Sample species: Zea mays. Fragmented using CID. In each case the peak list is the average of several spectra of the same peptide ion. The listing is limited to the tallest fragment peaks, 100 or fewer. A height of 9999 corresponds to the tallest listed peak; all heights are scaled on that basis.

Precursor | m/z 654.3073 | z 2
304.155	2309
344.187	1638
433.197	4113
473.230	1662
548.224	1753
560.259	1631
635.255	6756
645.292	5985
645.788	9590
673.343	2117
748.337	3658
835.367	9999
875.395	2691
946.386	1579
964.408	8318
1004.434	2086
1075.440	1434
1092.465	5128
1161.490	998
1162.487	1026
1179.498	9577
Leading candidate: KSQESLSDEER
Est. probability: 99%
PTMs: none | Residues the ladder does not order: E10-R11
Peak annotations:
304.155 → y2
433.197 → y3
548.224 → y4
635.255 → y5
748.337 → y6
835.367 → y7
964.408 → y8
1092.465 → y9
1179.498 → y10
344.187 → b3
473.230 → b4
560.259 → b5
673.343 → b6
875.395 → b8
1004.434 → b9
1075.440 → y9-NH3
1161.490 → y10-H2O
645.292 → precursor-H2O 2+
645.788 → precursor-NH3 2+
1162.487 → y10-H2O M+1